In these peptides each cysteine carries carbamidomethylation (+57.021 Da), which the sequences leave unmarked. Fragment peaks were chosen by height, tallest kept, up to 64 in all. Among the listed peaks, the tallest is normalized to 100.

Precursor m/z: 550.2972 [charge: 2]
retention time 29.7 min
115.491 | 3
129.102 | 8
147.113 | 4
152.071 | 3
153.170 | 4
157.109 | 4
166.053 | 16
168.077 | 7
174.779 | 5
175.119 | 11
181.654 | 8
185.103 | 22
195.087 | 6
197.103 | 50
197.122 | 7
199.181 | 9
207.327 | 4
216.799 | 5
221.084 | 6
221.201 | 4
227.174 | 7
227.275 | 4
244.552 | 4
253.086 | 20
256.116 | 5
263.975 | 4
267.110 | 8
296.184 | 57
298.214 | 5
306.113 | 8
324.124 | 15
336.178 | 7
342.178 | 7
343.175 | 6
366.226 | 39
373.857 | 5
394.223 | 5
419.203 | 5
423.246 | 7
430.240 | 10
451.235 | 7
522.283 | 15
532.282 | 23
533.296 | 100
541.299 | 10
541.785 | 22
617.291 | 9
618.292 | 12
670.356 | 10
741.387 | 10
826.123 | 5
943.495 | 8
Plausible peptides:
  RGEVVEAPSR - 99%
Monoisotopic mass: 1098.5782 Da; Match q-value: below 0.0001; Species: Mycobacterium tuberculosis; Neutral mass: 1098.580 Da
What each peak is:
| m/z | ion |
|---|---|
| 157.109 | y1-H2O+ |
| 175.119 | y1+ |
| 197.103 | b2-NH3+ |
| 342.178 | y3-NH3+ |
| 343.175 | b3+ |
| 430.240 | y4+ |
| 541.299 | b5+ |
| 541.785 | precursor-NH3++ |
| 670.356 | b6+ |
| 741.387 | b7+ |
| 943.495 | y9+ |

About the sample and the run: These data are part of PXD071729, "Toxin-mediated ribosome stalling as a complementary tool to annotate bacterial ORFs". Species: Mycobacterium tuberculosis H37Rv. Proteins were digested with trypsin. Instrument used: Orbitrap Eclipse.